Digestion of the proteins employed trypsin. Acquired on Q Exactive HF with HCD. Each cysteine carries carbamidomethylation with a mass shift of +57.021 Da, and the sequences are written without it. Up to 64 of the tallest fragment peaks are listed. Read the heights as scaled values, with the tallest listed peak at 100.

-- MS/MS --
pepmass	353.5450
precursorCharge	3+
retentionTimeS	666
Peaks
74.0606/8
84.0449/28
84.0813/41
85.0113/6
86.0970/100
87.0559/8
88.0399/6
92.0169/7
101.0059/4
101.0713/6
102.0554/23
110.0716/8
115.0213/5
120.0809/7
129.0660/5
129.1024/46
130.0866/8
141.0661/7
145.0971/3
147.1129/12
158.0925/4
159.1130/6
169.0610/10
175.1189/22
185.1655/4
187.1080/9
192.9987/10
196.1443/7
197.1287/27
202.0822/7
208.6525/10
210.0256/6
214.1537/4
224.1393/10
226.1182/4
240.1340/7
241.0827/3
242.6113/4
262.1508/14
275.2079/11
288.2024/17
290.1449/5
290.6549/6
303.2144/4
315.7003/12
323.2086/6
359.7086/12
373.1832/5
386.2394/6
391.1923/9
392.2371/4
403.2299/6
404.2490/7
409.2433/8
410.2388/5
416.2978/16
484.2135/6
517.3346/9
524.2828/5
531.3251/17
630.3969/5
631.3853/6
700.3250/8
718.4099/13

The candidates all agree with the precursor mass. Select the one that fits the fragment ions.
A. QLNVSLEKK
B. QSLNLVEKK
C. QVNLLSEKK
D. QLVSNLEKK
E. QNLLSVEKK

Choose D, QLVSNLEKK. Matched b and y fragment ions: 6 for A, 4 for B, 4 for C, 8 for D and 4 for E.

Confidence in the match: 99%
Peak labels:
mz,ion
86.0970,immonium L/I
129.1024,y1-H2O
84.0813,immonium K-NH3
84.0449,immonium E-H2O
102.0554,immonium E
718.4099,y6
359.7086,y6 2+
147.1129,y1
275.2079,y2
224.1393,b2-H2O
517.3346,y4
87.0559,immonium N
130.0866,y1-NH3
409.2433,y7 2+
74.0606,y1 2+
404.2490,y3
323.2086,b3-H2O
386.2394,y3-H2O
101.0713,a1
524.2828,b5-H2O
410.2388,b4-H2O
214.1537,a2